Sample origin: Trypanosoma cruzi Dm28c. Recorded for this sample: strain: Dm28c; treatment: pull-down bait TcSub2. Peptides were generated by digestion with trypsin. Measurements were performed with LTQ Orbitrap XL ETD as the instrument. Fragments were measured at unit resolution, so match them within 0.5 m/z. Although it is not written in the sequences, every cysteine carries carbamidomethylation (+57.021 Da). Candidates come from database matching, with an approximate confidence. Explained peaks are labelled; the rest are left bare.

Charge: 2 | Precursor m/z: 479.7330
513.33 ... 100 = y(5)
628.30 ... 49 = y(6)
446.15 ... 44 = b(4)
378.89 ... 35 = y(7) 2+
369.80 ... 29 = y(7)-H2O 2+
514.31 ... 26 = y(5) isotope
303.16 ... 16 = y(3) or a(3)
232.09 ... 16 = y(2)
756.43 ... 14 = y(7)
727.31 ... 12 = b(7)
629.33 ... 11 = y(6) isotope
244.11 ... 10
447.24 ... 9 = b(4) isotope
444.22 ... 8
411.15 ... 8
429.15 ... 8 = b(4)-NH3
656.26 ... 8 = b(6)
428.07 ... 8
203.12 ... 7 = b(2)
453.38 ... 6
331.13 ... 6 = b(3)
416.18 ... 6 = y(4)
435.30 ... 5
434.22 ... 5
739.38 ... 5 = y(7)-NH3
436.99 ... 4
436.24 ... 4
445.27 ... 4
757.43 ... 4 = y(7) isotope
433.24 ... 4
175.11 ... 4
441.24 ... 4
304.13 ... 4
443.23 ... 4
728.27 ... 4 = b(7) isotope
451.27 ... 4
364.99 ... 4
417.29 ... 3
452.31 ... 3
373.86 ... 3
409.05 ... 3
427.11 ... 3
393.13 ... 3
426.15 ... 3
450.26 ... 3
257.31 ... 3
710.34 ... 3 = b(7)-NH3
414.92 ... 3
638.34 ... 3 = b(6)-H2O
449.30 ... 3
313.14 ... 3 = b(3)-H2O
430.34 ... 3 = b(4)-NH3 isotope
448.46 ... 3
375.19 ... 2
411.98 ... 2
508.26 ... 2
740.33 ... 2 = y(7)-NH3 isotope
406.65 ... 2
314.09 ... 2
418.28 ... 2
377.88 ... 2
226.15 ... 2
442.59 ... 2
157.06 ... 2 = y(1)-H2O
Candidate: SDQDPLAGR, 99%
Intensity explained: 74%
Protein match: Prostaglandin F2alpha synthase (TCDM_00059, V5BT91)
Observed mass: 957.451 Da
Stretches of unproven order: S1-D2, G8-R9